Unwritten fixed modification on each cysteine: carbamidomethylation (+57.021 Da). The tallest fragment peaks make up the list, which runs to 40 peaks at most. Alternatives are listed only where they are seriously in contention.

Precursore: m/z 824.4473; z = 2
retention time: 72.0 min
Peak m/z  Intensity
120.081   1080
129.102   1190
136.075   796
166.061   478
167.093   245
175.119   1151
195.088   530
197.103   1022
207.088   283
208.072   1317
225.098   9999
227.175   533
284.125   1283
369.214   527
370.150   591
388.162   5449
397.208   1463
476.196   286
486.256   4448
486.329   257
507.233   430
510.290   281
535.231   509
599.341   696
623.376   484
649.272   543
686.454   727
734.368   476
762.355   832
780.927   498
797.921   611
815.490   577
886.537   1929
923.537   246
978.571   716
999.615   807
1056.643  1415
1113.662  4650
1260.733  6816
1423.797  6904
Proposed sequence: SHYFGGLAETVLVVR, confident, 99%
Chemical formula: C76H118N20O21
Monoisotopic mass: 1646.8780 Da
Precursor error: +1.2 ppm
Precursor neutral mass: 1646.880 Da
Order taken from the database: T10-V14
Identified fragments:
F immonium 120.081
Y immonium 136.075
y1 175.119
a2 197.103
b2-H2O 207.088
b2 225.098
b3-H2O 370.150
b3 388.162
a4 507.233
b4 535.231
b6 649.272
y6 686.454
b7 762.355
y14++ 780.927
y7 815.490
y8 886.537
y9 999.615
y10 1056.643
y11 1113.662
y12 1260.733
y13 1423.797

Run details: The sample analysed here came from Homo sapiens. Conditions of this sample: material: lung tissue; clinical group: adjacent non-malignant lung tissue; method: nanoLC-MS/MS, Q Exactive Plus, data-dependent, label-free. Ions fragmented via HCD.